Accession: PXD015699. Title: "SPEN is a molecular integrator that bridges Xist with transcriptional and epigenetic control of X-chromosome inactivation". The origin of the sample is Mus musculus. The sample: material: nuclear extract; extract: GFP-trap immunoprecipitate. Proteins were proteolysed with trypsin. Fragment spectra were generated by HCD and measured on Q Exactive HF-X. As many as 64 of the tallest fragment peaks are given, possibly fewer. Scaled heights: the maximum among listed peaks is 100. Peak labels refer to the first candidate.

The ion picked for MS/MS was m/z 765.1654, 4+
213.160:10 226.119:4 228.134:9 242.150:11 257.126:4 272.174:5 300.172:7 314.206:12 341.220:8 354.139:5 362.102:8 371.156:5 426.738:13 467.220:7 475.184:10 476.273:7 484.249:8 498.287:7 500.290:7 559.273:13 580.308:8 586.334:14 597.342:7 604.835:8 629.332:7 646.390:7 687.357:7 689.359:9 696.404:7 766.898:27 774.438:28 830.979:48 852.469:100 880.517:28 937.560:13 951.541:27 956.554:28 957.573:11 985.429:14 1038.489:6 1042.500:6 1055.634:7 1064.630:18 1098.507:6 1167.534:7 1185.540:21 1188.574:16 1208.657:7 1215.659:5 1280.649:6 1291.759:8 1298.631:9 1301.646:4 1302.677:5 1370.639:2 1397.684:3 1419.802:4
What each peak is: VI internal (213.160), NL internal (228.134), IQ internal (242.150), QQ internal (257.126), IW-28 internal (272.174), IW internal (300.172), b3 (314.206), VIQ internal (341.220), ESH internal (354.139), EGPS internal (371.156), y7(2+) (426.738), y8(2+) (476.273), y4 (498.287), b4 (500.290), b5 (629.332), y11(2+) (646.390), y13(2+) (774.438), y14(2+) (830.979), y7 (852.469), y15(2+) (880.517), y8 (951.541), b10-18 (1038.489), y9 (1064.630), b11-18 (1167.534), b11 (1185.540), y11 (1291.759), b12 (1298.631), b13 (1397.684), y12 (1419.802)
Candidate sequences:
1. TVIWEEGPSGELVIQQNLLVPKESHVR: 0.99
Formula: C137H221N37O42
Theoretical neutral mass: 3056.6295 Da
Precursor error: +1.0 ppm
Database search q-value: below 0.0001
Stretches of unproven order: T1-I3, E6-E11, N17-L18, P21-E23, S24-R27